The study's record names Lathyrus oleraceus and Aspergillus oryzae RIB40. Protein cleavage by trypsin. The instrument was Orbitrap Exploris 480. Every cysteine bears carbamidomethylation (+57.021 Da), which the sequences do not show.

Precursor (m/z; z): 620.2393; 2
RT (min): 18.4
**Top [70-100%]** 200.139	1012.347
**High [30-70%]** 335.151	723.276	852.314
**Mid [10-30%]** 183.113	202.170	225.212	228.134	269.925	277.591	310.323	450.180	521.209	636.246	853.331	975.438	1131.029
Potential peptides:
1) NLCESDADCR (99%)
PTMs: only the fixed ones
Formula: C45H74N16O21S2
Theoretical neutral mass: 1238.4656 Da
Error: -1.2 ppm
Bonds covered: 7 of 9
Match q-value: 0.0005
Stretches of unproven order: N1-L2, C9-R10
Fragment annotation: a2 = 200.14 | y8 = 1012.35 | y7 = 852.31 | y2 = 335.15 | y6 = 723.28 | y5 = 636.25 | y4 = 521.21 | b2 = 228.13 | y3 = 450.18